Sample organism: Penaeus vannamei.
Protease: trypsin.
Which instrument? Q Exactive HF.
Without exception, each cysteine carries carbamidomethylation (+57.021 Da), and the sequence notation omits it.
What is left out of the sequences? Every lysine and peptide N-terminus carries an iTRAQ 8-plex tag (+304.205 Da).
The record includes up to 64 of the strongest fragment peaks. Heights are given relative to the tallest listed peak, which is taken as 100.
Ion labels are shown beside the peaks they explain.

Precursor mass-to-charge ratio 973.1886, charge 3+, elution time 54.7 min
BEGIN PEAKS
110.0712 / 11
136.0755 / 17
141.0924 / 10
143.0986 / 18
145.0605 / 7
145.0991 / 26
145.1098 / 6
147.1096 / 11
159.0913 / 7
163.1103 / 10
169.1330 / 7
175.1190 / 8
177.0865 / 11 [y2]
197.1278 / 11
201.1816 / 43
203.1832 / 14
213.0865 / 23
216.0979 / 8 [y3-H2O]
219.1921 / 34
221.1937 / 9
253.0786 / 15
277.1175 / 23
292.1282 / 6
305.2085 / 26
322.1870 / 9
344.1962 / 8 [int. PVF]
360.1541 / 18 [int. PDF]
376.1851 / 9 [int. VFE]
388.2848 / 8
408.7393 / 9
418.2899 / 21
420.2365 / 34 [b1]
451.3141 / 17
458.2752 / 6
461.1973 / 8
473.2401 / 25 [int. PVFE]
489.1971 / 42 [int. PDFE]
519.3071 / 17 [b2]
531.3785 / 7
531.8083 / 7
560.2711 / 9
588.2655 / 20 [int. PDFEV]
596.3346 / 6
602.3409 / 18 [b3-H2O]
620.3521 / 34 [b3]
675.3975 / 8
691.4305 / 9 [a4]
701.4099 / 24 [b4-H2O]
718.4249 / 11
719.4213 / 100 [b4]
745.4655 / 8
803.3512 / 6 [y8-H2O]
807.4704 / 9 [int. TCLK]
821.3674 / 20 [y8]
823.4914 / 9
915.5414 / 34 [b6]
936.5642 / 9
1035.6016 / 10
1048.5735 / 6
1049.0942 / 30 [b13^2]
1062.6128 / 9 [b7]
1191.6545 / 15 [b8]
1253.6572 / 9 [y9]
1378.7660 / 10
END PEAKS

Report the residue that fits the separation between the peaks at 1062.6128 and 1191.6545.
The gap is 129.0417, which matches glutamate (E), residue mass 129.0426.

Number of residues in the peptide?
Residue count: 21.

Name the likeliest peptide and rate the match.
* DVTVPVFEVTCLKPDFEVGSA, probability 0.99